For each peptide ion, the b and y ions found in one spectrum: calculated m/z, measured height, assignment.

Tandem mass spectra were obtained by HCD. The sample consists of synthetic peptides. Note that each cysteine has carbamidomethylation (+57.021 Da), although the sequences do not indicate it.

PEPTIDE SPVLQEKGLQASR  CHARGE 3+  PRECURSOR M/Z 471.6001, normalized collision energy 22
	mz:185.092 ab:1400 (b2)
	mz:231.127 ab:200 (y4 2+)
	mz:284.160 ab:1800 (b3)
	mz:333.188 ab:400 (y3)
	mz:380.227 ab:300 (y7 2+)
	mz:397.245 ab:800 (b4)
	mz:444.749 ab:1200 (y8 2+)
	mz:461.247 ab:1000 (y4)
	mz:476.777 ab:400 (b9 2+)
	mz:508.778 ab:4199 (y9 2+)
	mz:525.303 ab:300 (b5)
	mz:540.806 ab:300 (b10 2+)
	mz:565.320 ab:9999 (y10 2+)
	mz:614.854 ab:8300 (y11 2+)
	mz:631.352 ab:500 (y6)
	mz:654.346 ab:200 (b6)
	mz:663.380 ab:700 (y12 2+)
	mz:782.441 ab:100 (b7)
	mz:888.490 ab:200 (y8)

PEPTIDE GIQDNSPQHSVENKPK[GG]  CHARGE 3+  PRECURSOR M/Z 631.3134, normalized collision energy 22
	mz:171.113 ab:2187 (b2)
	mz:299.171 ab:1771 (b3)
	mz:358.208 ab:521 (y2)
	mz:414.198 ab:417 (b4)
	mz:526.778 ab:208 (y8 2+)
	mz:528.241 ab:417 (b5)
	mz:582.276 ab:521 (b11 2+)
	mz:600.346 ab:521 (y4)
	mz:615.273 ab:729 (b6)
	mz:639.333 ab:3542 (y10 2+)
	mz:682.849 ab:2395 (y11 2+)
	mz:729.389 ab:1354 (y5)
	mz:739.871 ab:2500 (y12 2+)
	mz:797.384 ab:9582 (y13 2+)
	mz:828.457 ab:208 (y6)
	mz:861.414 ab:9999 (y14 2+)
	mz:915.489 ab:208 (y7)

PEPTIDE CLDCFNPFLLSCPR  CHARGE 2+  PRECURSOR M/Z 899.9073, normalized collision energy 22
	mz:175.119 ab:400 (y1)
	mz:272.172 ab:2199 (y2)
	mz:274.122 ab:1600 (b2)
	mz:389.149 ab:2099 (b3)
	mz:432.202 ab:2300 (y3)
	mz:519.234 ab:6201 (y4)
	mz:549.180 ab:1100 (b4)
	mz:632.318 ab:6098 (y5)
	mz:696.248 ab:1500 (b5)
	mz:745.403 ab:2099 (y6)
	mz:763.350 ab:400 (y12 2+)
	mz:810.291 ab:3798 (b6)
	mz:819.892 ab:300 (y13 2+)
	mz:907.344 ab:400 (b7)
	mz:989.524 ab:9999 (y8)
	mz:1054.412 ab:800 (b8)
	mz:1103.567 ab:4599 (y9)
	mz:1167.496 ab:2199 (b9)
	mz:1250.635 ab:1800 (y10)
	mz:1280.580 ab:1700 (b10)
	mz:1367.612 ab:400 (b11)
	mz:1410.666 ab:900 (y11)
	mz:1525.693 ab:2099 (y12)

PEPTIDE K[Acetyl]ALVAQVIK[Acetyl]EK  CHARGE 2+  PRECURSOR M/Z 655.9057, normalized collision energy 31
	mz:147.113 ab:300 (y1)
	mz:242.150 ab:7900 (b2)
	mz:276.155 ab:500 (y2)
	mz:355.234 ab:9999 (b3)
	mz:446.261 ab:3300 (y3)
	mz:454.302 ab:1200 (b4)
	mz:525.340 ab:400 (b5)
	mz:559.345 ab:2500 (y4)
	mz:653.398 ab:300 (b6)
	mz:658.413 ab:1800 (y5)
	mz:752.466 ab:400 (b7)
	mz:786.472 ab:2099 (y6)
	mz:857.509 ab:8998 (y7)
	mz:865.551 ab:200 (b8)
	mz:956.578 ab:5497 (y8)
	mz:1069.662 ab:5400 (y9)
	mz:1140.699 ab:1500 (y10)

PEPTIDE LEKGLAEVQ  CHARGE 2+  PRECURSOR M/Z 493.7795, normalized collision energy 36
	mz:147.076 ab:9999 (y1)
	mz:243.134 ab:500 (b2)
	mz:246.145 ab:1999 (y2)
	mz:428.250 ab:600 (b4)
	mz:541.334 ab:700 (b5)
	mz:612.372 ab:900 (b6)
	mz:741.414 ab:1600 (b7)
	mz:744.425 ab:500 (y7)
	mz:840.483 ab:400 (b8)
	mz:873.468 ab:200 (y8)

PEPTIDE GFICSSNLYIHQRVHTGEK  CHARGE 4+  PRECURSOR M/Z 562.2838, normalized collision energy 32
	mz:147.113 ab:2307 (y1)
	mz:205.097 ab:3845 (b2)
	mz:318.181 ab:1538 (b3)
	mz:333.177 ab:769 (y3)
	mz:434.225 ab:2307 (y4)
	mz:546.289 ab:4614 (y9 2+)
	mz:571.283 ab:1538 (y5)
	mz:590.308 ab:3076 (y15 3+)
	mz:602.831 ab:5385 (y10 2+)
	mz:638.653 ab:769 (b16 3+)
	mz:643.651 ab:4614 (y16 3+)
	mz:684.363 ab:9228 (y11 2+)
	mz:740.905 ab:4614 (y12 2+)
	mz:797.926 ab:3845 (y13 2+)
	mz:841.442 ab:8461 (y14 2+)
	mz:884.958 ab:9999 (y15 2+)
	mz:954.512 ab:769 (y8)
	mz:964.973 ab:4614 (y16 2+)
	mz:1091.570 ab:1538 (y9)

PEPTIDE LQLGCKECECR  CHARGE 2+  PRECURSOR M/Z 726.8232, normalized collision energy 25
	mz:175.119 ab:800 (y1)
	mz:242.150 ab:7402 (b2)
	mz:335.150 ab:2900 (y2)
	mz:355.234 ab:1200 (b3)
	mz:412.255 ab:300 (b4)
	mz:464.192 ab:300 (y3)
	mz:521.199 ab:300 (y7 2+)
	mz:549.710 ab:1500 (y8 2+)
	mz:572.286 ab:400 (b5)
	mz:606.252 ab:9999 (y9 2+)
	mz:624.223 ab:1700 (y4)
	mz:670.281 ab:3501 (y10 2+)
	mz:700.381 ab:300 (b6)
	mz:753.265 ab:2199 (y5)
	mz:829.424 ab:500 (b7)
	mz:881.360 ab:1600 (y6)
	mz:1041.391 ab:1100 (y7)
	mz:1098.412 ab:5497 (y8)
	mz:1118.497 ab:1700 (b9)
	mz:1211.497 ab:5400 (y9)

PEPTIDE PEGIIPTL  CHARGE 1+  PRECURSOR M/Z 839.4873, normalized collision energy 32
	mz:227.103 ab:1400 (b2)
	mz:233.150 ab:400 (y2)
	mz:284.124 ab:3200 (b3)
	mz:330.202 ab:2600 (y3)
	mz:397.208 ab:9999 (b4)
	mz:443.286 ab:1000 (y4)
	mz:510.292 ab:3501 (b5)
	mz:607.345 ab:300 (b6)

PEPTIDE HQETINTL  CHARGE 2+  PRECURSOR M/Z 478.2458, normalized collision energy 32
	mz:132.102 ab:4099 (y1)
	mz:233.150 ab:4899 (y2)
	mz:248.611 ab:600 (b4 2+)
	mz:266.125 ab:6801 (b2)
	mz:395.167 ab:3100 (b3)
	mz:496.215 ab:9999 (b4)
	mz:609.299 ab:5297 (b5)
	mz:723.342 ab:7099 (b6)
	mz:824.390 ab:700 (b7)